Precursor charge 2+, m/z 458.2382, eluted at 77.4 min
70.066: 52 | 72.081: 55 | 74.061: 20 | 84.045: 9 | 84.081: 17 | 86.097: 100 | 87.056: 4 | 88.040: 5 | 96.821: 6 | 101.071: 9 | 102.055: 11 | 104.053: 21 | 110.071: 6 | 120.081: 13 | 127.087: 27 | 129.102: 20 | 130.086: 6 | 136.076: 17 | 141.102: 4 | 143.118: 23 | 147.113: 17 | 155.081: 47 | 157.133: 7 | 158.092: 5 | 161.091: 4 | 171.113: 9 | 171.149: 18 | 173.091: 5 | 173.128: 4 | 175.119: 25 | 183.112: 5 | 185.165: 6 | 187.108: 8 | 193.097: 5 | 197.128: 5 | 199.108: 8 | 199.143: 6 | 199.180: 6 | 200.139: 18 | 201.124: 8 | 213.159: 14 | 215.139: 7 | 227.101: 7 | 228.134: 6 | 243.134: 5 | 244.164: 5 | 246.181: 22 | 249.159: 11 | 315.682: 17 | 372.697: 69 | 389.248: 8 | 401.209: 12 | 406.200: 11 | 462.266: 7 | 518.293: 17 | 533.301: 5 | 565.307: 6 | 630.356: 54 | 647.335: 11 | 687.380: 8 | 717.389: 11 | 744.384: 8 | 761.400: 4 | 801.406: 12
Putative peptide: GPMPALSSR
Match probability: 99%
PTMs: none
Chemical formula: C38H66N12O12S
Calculated monoisotopic mass: 914.4644 Da
Mass error: -2.8 ppm
Intensity explained: 37%
Neutral mass: 914.462 Da
Marked peaks: {"86.097": "imm. L/I", "630.356": "y6", "70.066": "imm. P", "155.081": "b2", "127.087": "a2", "175.119": "y1", "104.053": "imm. M", "315.682": "y6++", "462.266": "y4", "158.092": "y1-NH3", "533.301": "y5", "761.400": "y7"}

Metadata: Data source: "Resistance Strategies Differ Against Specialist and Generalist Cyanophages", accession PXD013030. Experimental condition: organism: Synechococcus; treatment: cyanophage infection. Digestion: trypsin. How were the spectra acquired? On Q Exactive, using HCD.